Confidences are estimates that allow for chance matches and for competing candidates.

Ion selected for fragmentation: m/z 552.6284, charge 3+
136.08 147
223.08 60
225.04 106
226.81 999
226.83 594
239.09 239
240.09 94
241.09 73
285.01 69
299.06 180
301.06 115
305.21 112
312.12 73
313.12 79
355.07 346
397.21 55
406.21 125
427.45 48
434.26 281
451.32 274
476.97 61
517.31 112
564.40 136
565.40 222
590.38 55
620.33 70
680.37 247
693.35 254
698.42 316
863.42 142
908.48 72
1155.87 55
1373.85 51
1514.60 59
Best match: [+304.2071]-EWQDIYTQLR [confident, 99%]
Mods: a TMTpro tag on the N-terminus | Chemical formula: C69[13C]7H115N17[15N]2O22 | Mass error: -0.4 ppm | Explained intensity: 20% | Bond coverage: 6 of 9 | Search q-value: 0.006
Ion assignments:
136.08 Imm-Y
305.21 cleaved tag
434.26 b1
517.31 y4
620.33 b2
680.37 y5
863.42 b4
908.48 y7

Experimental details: The protein sample was treated with trypsin for digestion. Instrument of acquisition: Orbitrap Fusion Lumos.